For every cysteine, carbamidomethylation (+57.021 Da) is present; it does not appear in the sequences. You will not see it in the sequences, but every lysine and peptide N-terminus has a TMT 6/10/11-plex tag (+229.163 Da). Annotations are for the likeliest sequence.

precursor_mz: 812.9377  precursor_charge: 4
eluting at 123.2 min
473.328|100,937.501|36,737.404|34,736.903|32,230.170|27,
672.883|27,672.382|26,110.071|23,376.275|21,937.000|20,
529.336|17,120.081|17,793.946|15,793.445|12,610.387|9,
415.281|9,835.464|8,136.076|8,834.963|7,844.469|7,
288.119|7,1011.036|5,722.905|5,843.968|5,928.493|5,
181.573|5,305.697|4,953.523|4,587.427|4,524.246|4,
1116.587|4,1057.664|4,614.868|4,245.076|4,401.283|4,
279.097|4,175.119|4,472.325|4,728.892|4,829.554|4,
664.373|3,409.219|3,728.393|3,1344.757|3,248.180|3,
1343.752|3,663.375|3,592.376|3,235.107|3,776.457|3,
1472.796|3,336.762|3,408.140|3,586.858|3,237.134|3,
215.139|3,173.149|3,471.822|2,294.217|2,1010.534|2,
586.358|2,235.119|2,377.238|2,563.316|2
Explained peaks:
| m/z | ion |
|---|---|
| 376.275 | y1 |
| 473.328 | y2 |
| 610.387 | y3 |
| 305.697 | y3²⁺ |
| 953.523 | y6 |
| 1116.587 | y7 |
| 587.427 | b1 |
| 294.217 | b1²⁺ |
| 829.554 | b3 |
| 415.281 | b3²⁺ |
| 471.822 | b4²⁺ |
| 1057.664 | b5 |
| 529.336 | b5²⁺ |
| 586.358 | b6²⁺ |
| 614.868 | b7²⁺ |
| 1343.752 | b8 |
| 672.382 | b8²⁺ |
| 1472.796 | b9 |
| 736.903 | b9²⁺ |
| 793.445 | b10²⁺ |
| 843.968 | b11²⁺ |
| 937.000 | b13²⁺ |
| 1010.534 | b14²⁺ |
| 592.376 | y3-H2O |
| 663.375 | b8-H2O²⁺ |
| 728.393 | b9-NH3²⁺ |
| 834.963 | b11-H2O²⁺ |
| 928.493 | b13-NH3²⁺ |
| 215.139 | int(LT) |
| 235.119 | int(HP) |
| 237.134 | int(VH) |
| 245.076 | int(DE) |
| 279.097 | int(YD) |
| 288.119 | int(TAD) |
| 408.140 | int(YDE) |
| 110.071 | Imm-H |
| 120.081 | Imm-F |
| 136.076 | Imm-Y |
| 230.170 | cleaved tag |
| 586.858 | b6²⁺ isotope |
| 672.883 | b8²⁺ isotope |
| 728.892 | b9-NH3²⁺ isotope |
| 737.404 | b9²⁺ isotope |
| 793.946 | b10²⁺ isotope |
| 835.464 | b11-H2O²⁺ isotope |
| 844.469 | b11²⁺ isotope |
| 937.501 | b13²⁺ isotope |
| 1011.036 | b14²⁺ isotope |
| 1344.757 | b8 isotope |
Possible peptides:
1) KIEIDNGDELTADFLYDEVHPK, 0.99
Modifications: only the fixed ones; Theoretical neutral mass: 3247.7221 Da; Precursor error: -0.1 ppm; Backbone bonds with an ion: 17 of 21; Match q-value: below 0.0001; Protein: Twinfilin-1 (Twf1, Q91YR1)

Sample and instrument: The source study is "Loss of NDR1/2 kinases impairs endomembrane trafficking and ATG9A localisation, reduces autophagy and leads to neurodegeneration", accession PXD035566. The biological material was derived from Mus musculus. The sample: strain: C57BL/6J background; material: hippocampus; time: postnatal day 20; extract: total proteome (phospho-enrichment flow-through), high-pH reversed-phase fraction; tmt mix: 5 control and 5 Ndr1/2 double knockout hippocampi; fraction: high-pH fraction 4. Protein digestion was performed with trypsin. Tandem mass spectra were obtained on Orbitrap Eclipse by means of HCD fragmentation.